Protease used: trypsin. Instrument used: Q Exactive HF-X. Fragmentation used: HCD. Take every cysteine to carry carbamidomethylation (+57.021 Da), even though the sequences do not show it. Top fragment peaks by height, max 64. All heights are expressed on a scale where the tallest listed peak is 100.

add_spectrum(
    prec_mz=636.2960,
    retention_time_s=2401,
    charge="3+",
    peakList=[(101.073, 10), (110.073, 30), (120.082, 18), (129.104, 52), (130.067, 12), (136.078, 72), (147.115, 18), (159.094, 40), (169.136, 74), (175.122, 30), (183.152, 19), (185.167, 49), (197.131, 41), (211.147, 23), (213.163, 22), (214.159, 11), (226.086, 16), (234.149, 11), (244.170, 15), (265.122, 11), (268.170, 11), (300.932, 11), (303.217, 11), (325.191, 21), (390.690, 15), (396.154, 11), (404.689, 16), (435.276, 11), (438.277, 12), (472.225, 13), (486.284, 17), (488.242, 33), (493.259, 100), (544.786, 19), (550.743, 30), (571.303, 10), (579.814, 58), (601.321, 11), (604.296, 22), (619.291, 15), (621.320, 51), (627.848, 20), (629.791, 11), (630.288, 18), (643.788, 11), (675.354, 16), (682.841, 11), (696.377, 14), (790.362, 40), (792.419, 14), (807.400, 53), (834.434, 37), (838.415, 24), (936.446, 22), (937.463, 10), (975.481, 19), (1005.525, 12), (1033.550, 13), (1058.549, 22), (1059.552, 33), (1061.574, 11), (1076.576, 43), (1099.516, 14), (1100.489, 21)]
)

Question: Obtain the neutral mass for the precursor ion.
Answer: The calculation (m/z − 1.00728) × 3 returns 1905.866 Da.

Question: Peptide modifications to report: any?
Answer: Yes. Modification(s): cyclisation to pyroglutamate on the N-terminus.

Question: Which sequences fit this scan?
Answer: {"(-17.03)-QNSTEKHYEWQGFNR": "confident"}

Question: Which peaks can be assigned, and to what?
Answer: imm Q = 101.073; imm H = 110.073; imm F = 120.082; imm Y = 136.078; imm W = 159.094; y_1 = 175.122; b_2 = 226.086; b_4-H2O = 396.154; b_7 2+ = 404.689; y_4 = 493.259; b_9 2+ = 550.743; y_5-NH3 = 604.296; y_5 = 621.320; precursor-H2O 3+ = 630.288; b_10 2+ = 643.788; y_10 2+ = 682.841; b_7-H2O = 790.362; y_6 = 807.400; y_7 = 936.446; y_8 = 1099.516; b_9 = 1100.489

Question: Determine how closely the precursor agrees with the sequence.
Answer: The expected m/z is 636.2871, making the error +14.0 ppm.

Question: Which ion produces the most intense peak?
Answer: The signal at m/z 493.259 is annotated y_4: the last 4 residues (GFNR), charge 1+.

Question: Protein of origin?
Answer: Formate acetyltransferase (pflB, A0A2X0QM41, Brochothrix thermosphacta), residues 8 to 22; number of other genes with the same peptide: 1.